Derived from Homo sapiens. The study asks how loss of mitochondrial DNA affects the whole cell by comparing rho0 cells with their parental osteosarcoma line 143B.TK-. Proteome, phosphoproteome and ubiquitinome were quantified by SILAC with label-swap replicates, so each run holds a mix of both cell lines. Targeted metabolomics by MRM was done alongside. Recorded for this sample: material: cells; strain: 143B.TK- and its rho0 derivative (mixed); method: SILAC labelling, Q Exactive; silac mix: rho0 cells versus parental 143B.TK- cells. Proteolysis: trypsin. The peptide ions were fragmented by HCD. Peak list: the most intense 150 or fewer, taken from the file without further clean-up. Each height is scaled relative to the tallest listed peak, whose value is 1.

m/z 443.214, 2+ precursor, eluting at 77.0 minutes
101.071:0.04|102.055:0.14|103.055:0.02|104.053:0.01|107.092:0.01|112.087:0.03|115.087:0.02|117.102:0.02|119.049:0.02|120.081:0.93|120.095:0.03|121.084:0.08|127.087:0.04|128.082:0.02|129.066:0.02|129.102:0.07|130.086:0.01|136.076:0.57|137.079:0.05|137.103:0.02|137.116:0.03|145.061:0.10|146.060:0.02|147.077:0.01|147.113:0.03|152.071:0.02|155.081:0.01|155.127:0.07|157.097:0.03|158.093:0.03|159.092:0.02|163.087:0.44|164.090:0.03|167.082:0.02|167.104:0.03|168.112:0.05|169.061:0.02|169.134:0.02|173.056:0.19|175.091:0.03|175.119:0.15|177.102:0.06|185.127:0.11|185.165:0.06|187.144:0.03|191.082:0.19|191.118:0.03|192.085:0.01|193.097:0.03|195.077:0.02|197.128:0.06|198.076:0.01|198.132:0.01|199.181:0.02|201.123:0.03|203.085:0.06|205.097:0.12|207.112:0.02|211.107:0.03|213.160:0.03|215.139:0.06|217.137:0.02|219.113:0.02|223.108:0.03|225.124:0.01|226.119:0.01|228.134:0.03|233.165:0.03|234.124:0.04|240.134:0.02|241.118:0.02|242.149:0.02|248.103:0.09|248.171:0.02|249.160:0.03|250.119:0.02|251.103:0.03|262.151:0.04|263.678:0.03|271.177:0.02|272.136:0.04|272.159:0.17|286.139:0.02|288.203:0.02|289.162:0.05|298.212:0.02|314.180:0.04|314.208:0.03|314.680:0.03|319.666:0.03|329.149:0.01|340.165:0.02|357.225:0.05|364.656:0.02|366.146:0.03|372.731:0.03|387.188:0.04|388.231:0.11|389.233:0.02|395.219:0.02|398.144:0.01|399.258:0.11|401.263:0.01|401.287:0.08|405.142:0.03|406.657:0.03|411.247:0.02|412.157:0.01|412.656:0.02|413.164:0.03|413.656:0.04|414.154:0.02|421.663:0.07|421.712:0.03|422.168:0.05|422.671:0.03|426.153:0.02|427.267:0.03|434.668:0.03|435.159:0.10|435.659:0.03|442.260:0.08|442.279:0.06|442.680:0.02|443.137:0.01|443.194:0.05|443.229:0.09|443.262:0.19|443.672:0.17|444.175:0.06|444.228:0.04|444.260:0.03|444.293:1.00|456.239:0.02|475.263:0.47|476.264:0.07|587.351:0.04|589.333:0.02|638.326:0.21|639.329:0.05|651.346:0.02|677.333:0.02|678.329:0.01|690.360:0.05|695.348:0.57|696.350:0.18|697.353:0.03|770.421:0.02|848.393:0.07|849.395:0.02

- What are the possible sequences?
  (+43.01)-FGYSVNR
How sure: firm

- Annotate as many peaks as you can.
  F immonium (120.08) | Y immonium (136.08) | y6 (695.35) | y4 (475.26) | a1 (163.09) | y5 (638.33) | b1 (191.08) | y6 M+1 (696.35) | y1 (175.12) | y3 (388.23) | b2 (248.10) | F immonium M+1 (121.08) | y4 M+1 (476.26) | y2 (289.16) | Y immonium M+1 (137.08) | y5 M+1 (639.33) | y2-NH3 (272.14) | y5(2+) (319.67) | int. YS-CO (223.11) | y1-NH3 (158.09) | a1 M+1 (164.09) | y6 M+2 (697.35) | int. YS (251.10) | R-NH3 immonium (112.09) | y6-H2O (677.33) | y3 M+1 (389.23) | b1 M+1 (192.09)

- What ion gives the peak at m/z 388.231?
  mz=388.231; ion=y3; description=the last 3 residues (VNR), charge 1+

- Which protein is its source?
  Nucleolar protein 16 (NOP16, Q9Y3C1), residues 13 to 19.

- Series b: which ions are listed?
  b1 and b2.